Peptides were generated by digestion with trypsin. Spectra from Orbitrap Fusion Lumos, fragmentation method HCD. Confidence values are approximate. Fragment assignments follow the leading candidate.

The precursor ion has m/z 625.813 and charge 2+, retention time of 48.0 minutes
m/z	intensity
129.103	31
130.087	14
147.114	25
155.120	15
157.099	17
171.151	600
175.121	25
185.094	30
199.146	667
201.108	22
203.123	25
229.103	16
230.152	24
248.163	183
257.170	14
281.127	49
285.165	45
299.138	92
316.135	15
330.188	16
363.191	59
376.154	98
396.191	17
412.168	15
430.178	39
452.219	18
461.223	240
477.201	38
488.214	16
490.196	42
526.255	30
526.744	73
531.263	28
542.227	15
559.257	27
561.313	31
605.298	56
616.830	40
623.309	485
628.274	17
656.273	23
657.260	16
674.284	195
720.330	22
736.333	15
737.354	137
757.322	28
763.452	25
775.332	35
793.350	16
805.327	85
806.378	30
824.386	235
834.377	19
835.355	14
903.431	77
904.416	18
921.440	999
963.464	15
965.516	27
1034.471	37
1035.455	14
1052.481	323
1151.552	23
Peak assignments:
| m/z | ion |
|---|---|
| 129.103 | y1-H2O |
| 130.087 | y1-NH3 |
| 147.114 | y1 |
| 157.099 | int PS-CO |
| 171.151 | a2 |
| 185.094 | int PS |
| 199.146 | b2 |
| 201.108 | int MP-CO |
| 229.103 | int MP |
| 230.152 | y2-H2O |
| 248.163 | y2 |
| 281.127 | int PSN-H2O |
| 299.138 | int PSN |
| 316.135 | int MPS |
| 330.188 | b3 |
| 363.191 | y3 |
| 376.154 | int PYD |
| 396.191 | int PSNP |
| 430.178 | int MPSN |
| 452.219 | y8-H2O++ |
| 461.223 | y8++ |
| 477.201 | int PYDT |
| 490.196 | int NPYD |
| 526.255 | y4 |
| 526.744 | y9++ |
| 559.257 | int PSNPY |
| 605.298 | y5-H2O |
| 623.309 | y5 |
| 674.284 | int PSNPYD |
| 720.330 | y6-NH3 |
| 737.354 | y6 |
| 806.378 | y7-H2O |
| 824.386 | y7 |
| 903.431 | y8-H2O |
| 904.416 | y8-NH3 |
| 921.440 | y8 |
| 1034.471 | y9-H2O |
| 1035.455 | y9-NH3 |
| 1052.481 | y9 |
| 1151.552 | y10 |
Sequence: VVMPSNPYDTK (confident)
Modified residues: none
Chemical formula: C55H87N13O18S
Matched intensity: 89%
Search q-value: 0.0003
Order taken from the database: none